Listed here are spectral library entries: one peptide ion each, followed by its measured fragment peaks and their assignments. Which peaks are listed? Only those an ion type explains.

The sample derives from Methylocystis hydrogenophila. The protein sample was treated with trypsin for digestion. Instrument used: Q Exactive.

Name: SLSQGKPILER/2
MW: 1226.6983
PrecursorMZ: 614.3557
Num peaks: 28
86.10 29 imm. L/I
101.07 15 imm. Q
102.06 6 imm. E
173.13 86 a_2
175.12 31 y_1
186.09 3 QG internal
186.12 22 GK internal
201.12 46 b_2
216.10 17 SQ internal
270.15 3 b_3-H2O
273.12 6 SQG internal
288.16 9 b_3
304.16 3 y_2
314.18 3 QGK internal
398.20 5 b_4-H2O
461.78 10 y_8-H2O++
462.27 11 y_8-NH3++
470.78 8 y_8++
505.29 5 y_9-H2O++
514.30 68 y_9++
570.84 8 y_10++
605.85 8 parent-NH3++
627.38 100 y_5
755.48 9 y_6
812.50 54 y_7
940.56 11 y_8
1010.56 3 y_9-NH3
1027.59 39 y_9
Conf.: 0.99

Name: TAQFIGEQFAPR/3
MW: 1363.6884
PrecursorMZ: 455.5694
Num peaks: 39
101.07 53 imm. Q
102.06 21 imm. E
120.08 64 imm. F
145.10 32 a_2
159.08 13 GE-CO internal
173.09 21 b_2
175.12 24 y_1
187.07 23 GE internal
191.12 5 FA-CO internal
200.10 7 AQ internal
219.11 3 FA internal
233.17 10 FI-CO internal
245.64 4 y_4++
248.14 10 QF-CO internal
255.15 28 y_2-NH3
261.16 6 FI internal
272.17 54 y_2
276.13 10 QF internal
283.14 3 b_3-H2O
300.16 4 IGE internal
301.15 40 b_3
315.13 5 GEQ internal
326.18 4 y_3-NH3
343.21 55 y_3
347.17 5 AQF internal
389.22 4 QFI internal
420.22 8 a_4
430.21 4 b_4-H2O
448.22 28 b_4
490.28 100 y_4
543.29 3 b_5-H2O
561.30 8 b_5
587.80 5 y_10-H2O++
600.32 9 b_6-H2O
729.36 5 b_7-H2O
786.39 6 y_7-H2O
787.37 9 y_7-NH3
804.40 26 y_7
917.49 7 y_8
Conf.: 0.99

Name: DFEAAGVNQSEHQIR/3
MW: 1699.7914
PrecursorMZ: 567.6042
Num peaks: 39
120.08 20 imm. F
129.10 10 GV-CO internal
143.08 2 AA internal
157.10 3 GV internal
173.09 4 EA-CO internal
175.12 11 y_1
200.10 5 AAG internal
201.09 3 EA internal
235.11 100 a_2
243.11 4 NQ internal
245.09 3 b_2-H2O
263.10 26 b_2
271.18 6 y_2-NH3
277.12 4 FE internal
288.20 5 y_2
392.15 12 b_3
416.26 8 y_3
440.72 2 y_7-NH3++
449.23 2 y_7++
463.18 4 b_4
497.74 4 y_8-NH3++
506.25 19 y_8++
553.32 13 y_4
555.78 5 y_9++
575.78 4 y_10-NH3++
584.30 28 y_10++
611.31 5 y_11-NH3++
619.82 25 y_11++
646.82 4 y_12-NH3++
655.33 22 y_12++
682.36 7 y_5
710.85 8 y_13-H2O++
711.35 8 y_13-NH3++
719.85 12 y_13++
769.40 20 y_6
897.45 11 y_7
994.47 3 y_8-NH3
1011.49 25 y_8
1167.59 4 y_10
Conf.: 0.99

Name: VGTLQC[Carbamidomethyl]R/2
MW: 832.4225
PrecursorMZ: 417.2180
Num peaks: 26
72.08 100 imm. V
74.06 10 imm. T
84.04 7 imm. Q-NH3
86.10 11 imm. L/I
101.07 2 imm. Q
129.10 7 a_2
131.08 1 GT-CO internal
157.10 14 b_2
159.08 3 GT internal
175.12 8 y_1
187.14 9 TL-CO internal
197.13 3 TL-H2O internal
215.14 3 TL internal
240.13 3 b_3-H2O
258.14 6 b_3
288.65 4 y_4++
330.17 4 y_5-H2O++
335.15 7 y_2
358.68 20 y_6-H2O++
408.21 6 parent-H2O++
446.18 2 y_3-NH3
463.21 24 y_3
576.29 16 y_4
677.34 12 y_5
716.35 6 y_6-H2O
734.36 24 y_6
Conf.: 0.99